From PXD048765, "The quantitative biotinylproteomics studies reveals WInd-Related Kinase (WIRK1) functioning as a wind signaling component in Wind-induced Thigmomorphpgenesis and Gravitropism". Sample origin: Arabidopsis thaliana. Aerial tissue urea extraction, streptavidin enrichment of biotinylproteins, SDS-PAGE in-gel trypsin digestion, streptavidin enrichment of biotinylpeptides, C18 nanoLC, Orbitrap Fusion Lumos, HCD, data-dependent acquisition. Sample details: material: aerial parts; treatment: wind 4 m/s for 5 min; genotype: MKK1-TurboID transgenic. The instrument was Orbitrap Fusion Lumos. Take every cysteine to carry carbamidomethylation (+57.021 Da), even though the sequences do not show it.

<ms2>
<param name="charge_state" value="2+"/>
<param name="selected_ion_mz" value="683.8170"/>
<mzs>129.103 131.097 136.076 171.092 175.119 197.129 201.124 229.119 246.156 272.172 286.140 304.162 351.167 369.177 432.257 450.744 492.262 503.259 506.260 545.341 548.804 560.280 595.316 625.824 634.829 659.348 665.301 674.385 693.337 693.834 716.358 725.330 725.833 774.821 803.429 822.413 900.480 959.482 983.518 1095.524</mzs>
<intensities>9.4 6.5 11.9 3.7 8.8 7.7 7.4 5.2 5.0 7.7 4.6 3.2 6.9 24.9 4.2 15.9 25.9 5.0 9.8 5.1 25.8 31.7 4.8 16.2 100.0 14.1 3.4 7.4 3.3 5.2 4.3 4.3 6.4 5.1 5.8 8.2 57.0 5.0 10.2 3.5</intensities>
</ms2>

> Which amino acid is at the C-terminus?
R = arginine.

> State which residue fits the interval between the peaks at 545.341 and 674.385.
The gap equals 129.044 and corresponds to glutamate (E), which has a residue mass of 129.043.

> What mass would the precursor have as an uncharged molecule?
1365.619 Da, calculated as (m/z − 1.00728) × 2.

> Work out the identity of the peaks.
y1 = 175.119 | internal-DL-CO = 201.124 | internal-DL = 229.119 | b3 = 286.140 | y2 = 304.162 | b4-H3PO4 = 369.177 | y3 = 432.257 | y7++ = 450.744 | y8-H3PO4++ = 492.262 | y4 = 545.341 | y9-H3PO4++ = 548.804 | precursor-H3PO4++ = 634.829 | y5 = 674.385 | y6 = 803.429 | y7 = 900.480 | y8-H3PO4 = 983.518

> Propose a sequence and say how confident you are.
GDLT(+79.97)PEELKER (0.99)